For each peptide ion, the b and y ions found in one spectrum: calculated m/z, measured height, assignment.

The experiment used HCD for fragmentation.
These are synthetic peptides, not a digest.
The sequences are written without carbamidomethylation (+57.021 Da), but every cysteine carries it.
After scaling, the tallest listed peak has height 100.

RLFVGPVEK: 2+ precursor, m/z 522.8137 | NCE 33
147.113	51 "y1"
258.668	1 "b4²⁺"
270.192	3 "b2"
276.155	39 "y2"
287.179	9 "b5²⁺"
335.705	12 "b6²⁺"
375.224	2 "y3"
417.261	8 "b3"
472.277	7 "y4"
516.329	15 "b4"
529.298	10 "y5"
573.351	100 "b5"
628.366	3 "y6"
670.404	4 "b6"
769.472	41 "b7"
775.435	2 "y7"
888.519	2 "y8"
898.515	32 "b8"

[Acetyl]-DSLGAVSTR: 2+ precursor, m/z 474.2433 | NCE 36
175.119	21 "y1"
245.077	10 "b2"
276.167	3 "y2"
358.161	6 "b3"
363.199	16 "y3"
415.182	10 "b4"
462.267	16 "y4"
533.304	15 "y5"
590.326	100 "y6"
703.410	6 "y7"
790.442	3 "y8"

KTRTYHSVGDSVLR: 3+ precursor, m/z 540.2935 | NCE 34
175.119	25 "y1"
288.203	3 "y2"
373.214	1 "y7²⁺"
386.251	1 "b3"
387.271	3 "y3"
394.214	70 "b6²⁺"
437.730	53 "b7²⁺"
474.303	40 "y4"
485.259	7 "y9²⁺"
487.264	16 "b8²⁺"
515.775	5 "b9²⁺"
573.289	7 "b10²⁺"
589.330	15 "y5"
616.805	6 "b11²⁺"
617.315	4 "y11²⁺"
646.352	100 "y6"
650.362	8 "b5"
666.339	3 "b12²⁺"
695.365	3 "y12²⁺"
722.881	1 "b13²⁺"
745.420	39 "y7"
745.889	12 "y13²⁺"
787.421	9 "b6"
832.452	49 "y8"
969.511	1 "y9"

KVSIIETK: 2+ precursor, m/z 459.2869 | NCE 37
147.113	33 "y1"
228.171	8 "b2"
248.160	100 "y2"
315.203	6 "b3"
377.203	31 "y3"
428.287	6 "b4"
490.287	38 "y4"
541.371	4 "b5"
603.371	8 "y5"
670.413	2 "b6"
690.403	56 "y6"
771.461	4 "b7"
789.472	21 "y7"

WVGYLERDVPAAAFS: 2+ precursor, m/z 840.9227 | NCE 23
253.118	32 "y2"
286.155	13 "b2"
324.155	6 "y3"
343.176	3 "b3"
395.193	5 "y4"
506.240	3 "b4"
559.785	3 "b9²⁺"
563.282	52 "y6"
608.311	4 "b10²⁺"
619.324	3 "b5"
643.830	11 "b11²⁺"
662.351	2 "y7"
679.349	52 "b12²⁺"
714.867	100 "b13²⁺"
788.401	29 "b14²⁺"
904.468	1 "b7"
933.479	2 "y9"
1019.495	3 "b8"
1062.521	4 "y10"
1118.563	52 "b9"
1175.605	4 "y11"
1215.616	1 "b10"
1286.653	7 "b11"
1338.669	1 "y12"
1357.690	11 "b12"
1395.690	12 "y13"
1428.727	23 "b13"

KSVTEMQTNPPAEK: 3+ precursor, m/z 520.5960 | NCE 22
271.153	17 "y5²⁺"
315.203	4 "b3"
328.174	6 "y6²⁺"
378.698	8 "y7²⁺"
402.700	15 "b7²⁺"
416.250	2 "b4"
442.727	4 "y8²⁺"
453.223	12 "b8²⁺"
510.245	8 "b9²⁺"
541.298	100 "y5"
545.293	23 "b5"
655.341	29 "y6"
676.333	23 "b6"
756.389	33 "y7"
804.392	25 "b7"
905.440	10 "b8"
1019.483	8 "b9"

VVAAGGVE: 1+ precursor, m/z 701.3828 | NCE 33
148.060	19 "y1"
199.144	53 "b2"
247.129	17 "y2"
270.181	100 "b3"
304.150	10 "y3"
341.218	16 "b4"
361.172	16 "y4"
432.209	11 "y5"
455.261	65 "b6"
503.246	13 "y6"
554.330	8 "b7"

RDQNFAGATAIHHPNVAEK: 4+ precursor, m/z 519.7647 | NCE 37
147.113	15 "y1"
257.622	2 "b4²⁺"
272.135	12 "b2"
276.155	2 "y2"
329.182	4 "y6²⁺"
331.156	5 "b5²⁺"
347.193	9 "y3"
366.675	2 "b6²⁺"
400.194	17 "b3"
446.261	4 "y4"
466.241	9 "y8²⁺"
514.237	100 "b4"
558.301	4 "y10²⁺"
560.304	8 "y5"
608.825	9 "y11²⁺"
657.357	41 "y6"
661.305	29 "b5"
672.855	16 "y13²⁺"
708.373	6 "y14²⁺"
732.342	3 "b6"
789.364	10 "b7"
794.416	17 "y7"
860.401	4 "b8"
931.474	11 "y8"
1044.558	4 "y9"
1115.596	2 "y10"

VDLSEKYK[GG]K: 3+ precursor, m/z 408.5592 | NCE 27
147.113	7 "y1"
215.103	9 "b2"
340.708	1 "y4²⁺"
389.251	5 "y2"
405.229	3 "y5²⁺"
448.745	29 "y6²⁺"
505.287	38 "y7²⁺"
552.314	13 "y3"
562.801	100 "y8²⁺"
680.409	9 "y4"
809.452	6 "y5"
896.484	17 "y6"

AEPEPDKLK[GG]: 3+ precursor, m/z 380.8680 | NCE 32
201.087	46 "b2"
261.156	28 "y1"
357.711	18 "y5²⁺"
374.240	34 "y2"
502.335	23 "y3"
617.362	18 "y4"
714.414	100 "y5"
843.457	4 "y6"